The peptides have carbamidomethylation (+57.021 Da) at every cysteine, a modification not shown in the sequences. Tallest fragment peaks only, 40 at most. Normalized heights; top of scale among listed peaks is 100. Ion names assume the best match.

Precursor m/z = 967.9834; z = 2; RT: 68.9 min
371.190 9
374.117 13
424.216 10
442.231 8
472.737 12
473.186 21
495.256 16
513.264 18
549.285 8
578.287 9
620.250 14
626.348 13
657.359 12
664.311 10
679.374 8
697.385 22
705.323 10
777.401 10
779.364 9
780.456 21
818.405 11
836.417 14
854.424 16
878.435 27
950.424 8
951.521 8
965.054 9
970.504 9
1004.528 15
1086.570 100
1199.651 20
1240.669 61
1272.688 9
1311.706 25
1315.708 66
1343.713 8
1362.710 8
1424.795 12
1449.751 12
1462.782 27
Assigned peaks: b3 at 374.117, b4 at 473.186, y5 at 549.285, b5 at 620.250, y6 at 664.311, y7 at 777.401, y9 at 1004.528, y12 at 1315.708, y13 at 1462.782
Top hit: EDEVFPTINILDTSVDK (confidence 90%)
Modifications: none
Monoisotopic mass: 1933.9521 Da
Share of listed intensity explained: 26%
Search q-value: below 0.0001
Neutral mass: 1933.952 Da

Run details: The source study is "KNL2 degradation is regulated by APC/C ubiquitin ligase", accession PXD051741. Source species: Arabidopsis thaliana. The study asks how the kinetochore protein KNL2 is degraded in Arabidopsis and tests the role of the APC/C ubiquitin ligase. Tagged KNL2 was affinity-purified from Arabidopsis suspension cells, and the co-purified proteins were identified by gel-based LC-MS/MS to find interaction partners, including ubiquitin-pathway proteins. Recorded for this sample: extract: IgG bead affinity purification, in-gel tryptic digest. The peptides come from proteins digested with trypsin. Data acquired on maXis.